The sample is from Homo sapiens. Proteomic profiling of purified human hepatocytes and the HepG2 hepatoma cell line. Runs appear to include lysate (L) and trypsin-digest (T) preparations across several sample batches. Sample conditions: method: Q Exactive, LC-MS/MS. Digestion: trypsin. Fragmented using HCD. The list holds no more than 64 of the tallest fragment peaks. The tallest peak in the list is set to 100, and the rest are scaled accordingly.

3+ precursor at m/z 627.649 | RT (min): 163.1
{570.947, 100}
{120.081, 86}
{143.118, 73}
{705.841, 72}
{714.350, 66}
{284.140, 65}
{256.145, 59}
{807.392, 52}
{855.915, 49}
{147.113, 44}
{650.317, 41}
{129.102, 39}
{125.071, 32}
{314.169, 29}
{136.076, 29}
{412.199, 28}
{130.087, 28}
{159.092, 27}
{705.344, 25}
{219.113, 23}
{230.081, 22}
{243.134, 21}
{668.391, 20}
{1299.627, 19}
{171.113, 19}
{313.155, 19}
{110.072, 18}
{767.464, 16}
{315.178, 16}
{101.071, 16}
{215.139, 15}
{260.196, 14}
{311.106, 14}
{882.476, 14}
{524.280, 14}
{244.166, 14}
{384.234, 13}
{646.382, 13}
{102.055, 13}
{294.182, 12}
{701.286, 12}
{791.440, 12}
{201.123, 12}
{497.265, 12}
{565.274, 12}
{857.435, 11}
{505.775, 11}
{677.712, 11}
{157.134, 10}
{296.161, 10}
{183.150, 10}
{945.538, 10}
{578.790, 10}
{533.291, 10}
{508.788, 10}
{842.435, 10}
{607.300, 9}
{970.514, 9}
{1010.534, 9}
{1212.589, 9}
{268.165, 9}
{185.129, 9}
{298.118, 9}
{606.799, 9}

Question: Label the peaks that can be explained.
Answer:
  570.947 y14 3+
  120.081 immonium F
  143.118 a2
  705.841 y12-NH3 2+
  714.350 y12 2+
  284.140 internal PW
  256.145 internal PW-CO
  807.392 y13 2+
  855.915 y14 2+
  147.113 y1
  650.317 y11 2+
  129.102 y1-H2O
  412.199 internal PWQ
  130.087 y1-NH3
  159.092 immonium W
  705.344 y12-H2O 2+
  668.391 y5
  1299.627 y11
  171.113 b2
  767.464 y6
  101.071 immonium Q
  882.476 y7
  384.234 y6 2+
  294.182 y2
  701.286 internal PWQSSD
  497.265 y8-NH3 2+
  565.274 b5-NH3
  505.775 y8 2+
  607.300 y10 2+ iso1
  1010.534 y8
  1212.589 y10
  268.165 b3
  606.799 y10 2+

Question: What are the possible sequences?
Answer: GLPWQSSDQDVARFFK
Confidence: confident